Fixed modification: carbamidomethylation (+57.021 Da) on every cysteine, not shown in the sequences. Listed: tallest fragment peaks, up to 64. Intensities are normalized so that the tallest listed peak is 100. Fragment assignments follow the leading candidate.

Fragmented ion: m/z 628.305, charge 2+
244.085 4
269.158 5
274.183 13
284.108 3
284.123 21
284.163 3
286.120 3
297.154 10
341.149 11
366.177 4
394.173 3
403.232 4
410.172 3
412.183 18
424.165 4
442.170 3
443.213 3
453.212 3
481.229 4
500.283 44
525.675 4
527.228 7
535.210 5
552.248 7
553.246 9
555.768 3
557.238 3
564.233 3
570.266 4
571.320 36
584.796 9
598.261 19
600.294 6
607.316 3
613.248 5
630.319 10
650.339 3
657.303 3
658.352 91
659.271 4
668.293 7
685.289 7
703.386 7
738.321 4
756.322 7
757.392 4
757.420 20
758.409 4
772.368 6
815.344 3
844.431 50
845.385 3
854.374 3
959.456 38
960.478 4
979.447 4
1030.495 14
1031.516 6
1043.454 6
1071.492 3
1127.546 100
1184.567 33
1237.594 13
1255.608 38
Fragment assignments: a4+ (269.158); y2+ (274.183); PAD internal (284.123); b4+ (297.154); b5-H2O+ (394.173); y3+ (403.232); b5+ (412.183); y4+ (500.283); y10-NH3++ (555.768); PADWS internal (557.238); a6+ (570.266); y5+ (571.320); b6+ (598.261); a7+ (657.303); y6+ (658.352); b7+ (685.289); b8-H2O+ (738.321); b8+ (756.322); y7+ (844.431); y8+ (959.456); y9+ (1030.495); y10+ (1127.546); y11+ (1184.567); p+ (1255.608)
Call: AGPADWSAPEVR
How sure: 99%
Chemical formula: C55H82N16O18; Explained intensity: 72%; Bond coverage: 10 of 11; Taxon: Caulobacter vibrioides; Neutral mass: 1254.595 Da; Termini: one end was not made by the enzyme; Order not shown by the fragments: V11-R12

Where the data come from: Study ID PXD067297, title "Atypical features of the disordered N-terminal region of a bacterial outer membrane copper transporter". Sample from Caulobacter vibrioides NA1000. The sample: strain: NA1000; medium: PYE. The protease here was trypsin. Spectra were acquired on timsTOF Pro.